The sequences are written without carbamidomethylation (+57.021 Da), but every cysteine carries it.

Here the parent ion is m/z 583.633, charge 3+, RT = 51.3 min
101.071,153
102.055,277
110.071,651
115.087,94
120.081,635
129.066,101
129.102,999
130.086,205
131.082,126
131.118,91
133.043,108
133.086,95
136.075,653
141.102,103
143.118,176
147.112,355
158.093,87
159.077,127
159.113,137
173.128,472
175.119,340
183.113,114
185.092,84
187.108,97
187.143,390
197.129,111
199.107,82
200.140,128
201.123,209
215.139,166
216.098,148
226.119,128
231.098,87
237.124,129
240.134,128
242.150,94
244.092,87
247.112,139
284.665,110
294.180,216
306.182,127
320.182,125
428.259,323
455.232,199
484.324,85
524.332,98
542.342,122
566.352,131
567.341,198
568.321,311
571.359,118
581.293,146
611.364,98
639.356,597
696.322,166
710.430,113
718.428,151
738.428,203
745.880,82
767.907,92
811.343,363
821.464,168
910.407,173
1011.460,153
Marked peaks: 147.112: y1 +K, 294.180: y2 +F, 581.293: y5 +SAE, 696.322: y6 +D, 811.343: y7 +D, 910.407: y8 +V, 1011.460: y9 +T, 455.232: b4, 568.321: b5 +L, 284.665: b5²⁺, 639.356: b6 +A, 320.182: b6²⁺, 738.428: b7 +V, 129.102: y1-H2O, 130.086: y1-NH3, 821.464: b8-H2O, 611.364: a6, 710.430: a7, 102.055: E immonium, 120.081: F immonium
Interpretation: RPSNLAVTVDDSAEFK
Match confidence: very high, 99%
Mods: none
Elemental formula: C75H121N21O27
Monoisotopic mass: 1747.8741 Da
Cleavages seen: 10 of 15
Taxon: Homo sapiens
Order taken from the database: R1-N4, S12-E14

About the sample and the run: Sample from Homo sapiens. Sample details: material: cells; treatment: bait: FLAG-S-USP46; extract: tandem affinity purification (anti-FLAG then S-protein). Cleaved with trypsin. Spectra from Q Exactive, fragmentation method HCD.